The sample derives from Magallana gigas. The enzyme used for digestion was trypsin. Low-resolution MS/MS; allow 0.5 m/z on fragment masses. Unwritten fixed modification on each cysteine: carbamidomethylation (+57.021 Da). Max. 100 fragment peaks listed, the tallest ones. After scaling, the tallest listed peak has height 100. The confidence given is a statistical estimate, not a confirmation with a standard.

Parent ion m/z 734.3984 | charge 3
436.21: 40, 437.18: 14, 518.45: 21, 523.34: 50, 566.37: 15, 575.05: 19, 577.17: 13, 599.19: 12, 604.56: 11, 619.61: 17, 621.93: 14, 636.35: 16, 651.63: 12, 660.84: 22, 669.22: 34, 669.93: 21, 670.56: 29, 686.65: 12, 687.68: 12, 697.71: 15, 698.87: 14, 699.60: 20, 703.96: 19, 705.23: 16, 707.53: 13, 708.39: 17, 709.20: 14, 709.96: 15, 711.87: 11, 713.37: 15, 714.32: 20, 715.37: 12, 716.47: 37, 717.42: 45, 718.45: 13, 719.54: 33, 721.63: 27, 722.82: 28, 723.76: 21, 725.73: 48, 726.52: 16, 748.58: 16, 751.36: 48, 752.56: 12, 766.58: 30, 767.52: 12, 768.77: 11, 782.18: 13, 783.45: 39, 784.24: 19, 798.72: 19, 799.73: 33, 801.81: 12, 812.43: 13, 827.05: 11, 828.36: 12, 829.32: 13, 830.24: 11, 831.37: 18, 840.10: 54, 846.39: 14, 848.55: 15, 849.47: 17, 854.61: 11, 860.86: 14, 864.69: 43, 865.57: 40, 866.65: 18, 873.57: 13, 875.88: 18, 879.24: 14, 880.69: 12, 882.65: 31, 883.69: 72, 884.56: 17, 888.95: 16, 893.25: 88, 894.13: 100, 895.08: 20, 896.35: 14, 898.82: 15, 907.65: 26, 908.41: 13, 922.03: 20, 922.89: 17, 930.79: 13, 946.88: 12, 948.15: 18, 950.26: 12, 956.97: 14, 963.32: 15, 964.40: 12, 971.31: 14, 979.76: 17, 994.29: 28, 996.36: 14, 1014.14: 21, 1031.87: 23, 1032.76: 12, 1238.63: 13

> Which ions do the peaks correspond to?
436.21 is y3, 523.34 is y4, 636.35 is y5, 751.36 is y6, 864.69 is y7, 709.96 is y12(2+), 670.56 is b6, 882.65 is b8, 1238.63 is b11, 669.22 is b12(2+), 840.10 is b15(2+), 883.69 is b16(2+), 1014.14 is b18(2+), 783.45 is b7 or b14(2+), 437.18 is y3+i

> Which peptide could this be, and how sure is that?
IENLEALVNLEVLDLSFNR (99%)